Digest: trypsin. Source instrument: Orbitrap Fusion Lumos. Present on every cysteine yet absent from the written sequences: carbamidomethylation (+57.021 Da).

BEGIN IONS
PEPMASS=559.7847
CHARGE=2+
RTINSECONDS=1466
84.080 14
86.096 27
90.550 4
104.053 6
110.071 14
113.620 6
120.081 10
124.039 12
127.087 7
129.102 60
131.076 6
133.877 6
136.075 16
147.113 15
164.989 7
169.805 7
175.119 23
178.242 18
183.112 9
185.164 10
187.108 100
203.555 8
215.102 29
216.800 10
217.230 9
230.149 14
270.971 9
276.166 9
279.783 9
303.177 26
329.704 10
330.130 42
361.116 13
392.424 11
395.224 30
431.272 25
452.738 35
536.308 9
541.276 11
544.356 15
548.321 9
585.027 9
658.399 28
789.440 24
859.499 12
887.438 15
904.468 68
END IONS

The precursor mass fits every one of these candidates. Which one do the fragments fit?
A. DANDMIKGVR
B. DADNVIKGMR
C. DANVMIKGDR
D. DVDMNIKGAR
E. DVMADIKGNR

The peptide is DVDMNIKGAR (D). How many b and y ions match? 1 for A, 1 for B, 1 for C, 12 for D and 4 for E.

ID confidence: 99%
Marked peaks: 187.108 a2+; 904.468 y8+; 330.130 b3+; 452.738 y8++; 395.224 y7++; 215.102 b2+; 658.399 y6+; 86.096 immonium L/I; 303.177 y3+; 431.272 y4+; 789.440 y7+; 175.119 y1+; 544.356 y5+; 887.438 y8-NH3+; 84.080 immonium K-NH3; 361.116 internal-DMN; 329.704 y6++; 104.053 immonium M